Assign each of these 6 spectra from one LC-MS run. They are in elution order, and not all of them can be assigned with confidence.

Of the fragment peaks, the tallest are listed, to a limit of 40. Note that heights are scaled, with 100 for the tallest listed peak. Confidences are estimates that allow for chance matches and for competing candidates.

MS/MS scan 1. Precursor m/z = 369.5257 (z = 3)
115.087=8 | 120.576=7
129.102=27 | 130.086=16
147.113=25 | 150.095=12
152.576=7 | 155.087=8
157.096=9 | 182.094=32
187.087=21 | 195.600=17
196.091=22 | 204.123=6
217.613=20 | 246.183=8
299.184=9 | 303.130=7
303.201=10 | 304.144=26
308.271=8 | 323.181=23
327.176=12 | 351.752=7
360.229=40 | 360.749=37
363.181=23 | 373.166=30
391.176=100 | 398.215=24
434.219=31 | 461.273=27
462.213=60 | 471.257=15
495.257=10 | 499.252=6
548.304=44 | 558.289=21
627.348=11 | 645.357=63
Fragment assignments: none made
Sequence: not identified
Neutral mass: 1105.555 Da

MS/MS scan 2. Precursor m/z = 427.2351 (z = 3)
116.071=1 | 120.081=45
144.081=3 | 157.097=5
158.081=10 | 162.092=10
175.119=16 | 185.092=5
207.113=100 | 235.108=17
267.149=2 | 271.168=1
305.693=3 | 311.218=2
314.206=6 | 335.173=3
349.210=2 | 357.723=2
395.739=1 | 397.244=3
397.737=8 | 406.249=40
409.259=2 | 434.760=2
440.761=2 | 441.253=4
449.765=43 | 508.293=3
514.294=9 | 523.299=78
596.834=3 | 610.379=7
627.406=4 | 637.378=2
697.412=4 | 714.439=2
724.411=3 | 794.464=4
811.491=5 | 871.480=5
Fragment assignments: 175.12 is y1+, 627.41 is y5+, 314.21 is y5++, 714.44 is y6+, 357.72 is y6++, 811.49 is y7+, 406.25 is y7++, 449.77 is y8++, 523.30 is y9++, 596.83 is y10++, 235.11 is b2+, 610.38 is y5-NH3+, 305.69 is y5-NH3++, 697.41 is y6-NH3+, 349.21 is y6-NH3++, 794.46 is y7-NH3+, 397.24 is y7-H2O++, 397.74 is y7-NH3++, 440.76 is y8-H2O++, 441.25 is y8-NH3++, 514.29 is y9-H2O++, 207.11 is a2+, 157.10 is SP-CO internal, 185.09 is SP internal, 637.38 is PSPARK internal, 120.08 is imm(F)
Sequence: SFFSPSPARKR
Confidence in the match: 99%
Close rivals: none
Mods: none | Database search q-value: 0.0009 | Neutral mass: 1278.683 Da

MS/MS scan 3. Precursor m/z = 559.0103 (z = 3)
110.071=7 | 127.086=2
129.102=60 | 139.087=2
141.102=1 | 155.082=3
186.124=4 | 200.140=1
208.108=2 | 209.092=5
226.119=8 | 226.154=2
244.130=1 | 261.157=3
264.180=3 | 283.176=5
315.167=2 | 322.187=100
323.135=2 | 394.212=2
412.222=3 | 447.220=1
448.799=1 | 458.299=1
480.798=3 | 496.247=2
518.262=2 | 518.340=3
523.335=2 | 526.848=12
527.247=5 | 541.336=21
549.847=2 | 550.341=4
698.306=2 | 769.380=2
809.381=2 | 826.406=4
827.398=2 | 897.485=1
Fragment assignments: none made
Sequence: unidentified
Neutral mass: 1674.009 Da

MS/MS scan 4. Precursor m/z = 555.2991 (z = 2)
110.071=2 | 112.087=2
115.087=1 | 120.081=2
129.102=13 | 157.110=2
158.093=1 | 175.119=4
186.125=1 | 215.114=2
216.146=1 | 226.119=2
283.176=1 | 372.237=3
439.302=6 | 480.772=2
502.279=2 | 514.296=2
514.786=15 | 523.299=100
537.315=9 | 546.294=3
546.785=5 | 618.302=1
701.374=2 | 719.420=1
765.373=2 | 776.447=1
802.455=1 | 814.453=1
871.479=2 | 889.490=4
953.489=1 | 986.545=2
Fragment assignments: 175.12 is y1+, 719.42 is y6+, 953.49 is y8+, 618.30 is b5+, 765.37 is b6+, 157.11 is y1-H2O+, 158.09 is y1-NH3+, 215.11 is y2-NH3+, 802.46 is y7-CH4SO+, 889.49 is y8-CH4SO+, 701.37 is b6-CH4SO+, 814.45 is b7-CH4SO+, 871.48 is b8-CH4SO+, 216.15 is a2+, 523.30 is parent-CH4SO++, 546.29 is parent-H2O++, 546.79 is parent-NH3++, 112.09 is imm(R-NH3), 120.08 is imm(F)
Sequence: RSM(+15.99)VQFIGR
Confidence in the match: 90%
Close rivals: none
Mods: oxidation on M3 | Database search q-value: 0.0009 | Neutral mass: 1108.584 Da

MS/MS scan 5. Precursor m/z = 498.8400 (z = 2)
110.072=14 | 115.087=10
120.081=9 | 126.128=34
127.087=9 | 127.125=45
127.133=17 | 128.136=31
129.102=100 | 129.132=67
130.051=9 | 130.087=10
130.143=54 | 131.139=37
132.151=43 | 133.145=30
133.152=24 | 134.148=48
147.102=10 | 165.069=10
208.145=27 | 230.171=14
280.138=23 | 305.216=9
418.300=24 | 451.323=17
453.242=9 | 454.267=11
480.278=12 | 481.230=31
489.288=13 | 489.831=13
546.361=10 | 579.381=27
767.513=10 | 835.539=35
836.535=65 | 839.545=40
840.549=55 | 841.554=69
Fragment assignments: none made
Sequence: unassigned
Neutral mass: 995.665 Da

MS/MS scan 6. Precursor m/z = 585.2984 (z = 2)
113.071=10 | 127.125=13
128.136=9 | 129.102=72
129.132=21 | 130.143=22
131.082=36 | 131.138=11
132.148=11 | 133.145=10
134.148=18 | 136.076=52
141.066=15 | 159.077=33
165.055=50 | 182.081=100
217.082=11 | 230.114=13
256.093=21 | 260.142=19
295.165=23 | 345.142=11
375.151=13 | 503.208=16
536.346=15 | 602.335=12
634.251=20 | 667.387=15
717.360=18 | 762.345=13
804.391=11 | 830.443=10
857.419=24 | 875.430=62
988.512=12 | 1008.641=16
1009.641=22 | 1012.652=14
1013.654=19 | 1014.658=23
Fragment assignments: 182.08 is y1+, 295.17 is y2+, 536.35 is y4+, 667.39 is y5+, 159.08 is b2+, 375.15 is b4+, 503.21 is b5+, 634.25 is b6+, 762.35 is b7+, 875.43 is b8+, 988.51 is b9+, 141.07 is b2-H2O+, 256.09 is b3-H2O+, 857.42 is b8-H2O+, 131.08 is a2+, 217.08 is DT internal, 230.11 is TQ internal, 260.14 is MK internal, 345.14 is DTQ internal, 136.08 is imm(Y)
Sequence: ASDTQMKLLY
Confidence in the match: 99%
Close rivals: none
Mods: none | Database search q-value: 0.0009 | Neutral mass: 1168.582 Da

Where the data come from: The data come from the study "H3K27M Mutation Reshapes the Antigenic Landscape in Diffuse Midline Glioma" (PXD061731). Organism: Homo sapiens. Cell pellets lysed in CHAPS buffer; HLA-I complexes immunoprecipitated with W6/32 on magnetic protein A beads; acid elution, C18 cleanup, stepwise acetonitrile fractions pooled into three pools; nanoLC C18 90-min gradient, Orbitrap Exploris 480 DDA, HCD. Experimental condition: strain: BT245; material: cells; genotype: H3K27M mutant (parental); health: diffuse midline glioma, H3K27-altered; treatment: untreated; medium: tumour stem medium; extract: HLA class I immunoprecipitation (W6/32). Take into account that no protease digestion was applied to these peptides. Instrument: Orbitrap Exploris 480 (fragmentation by HCD).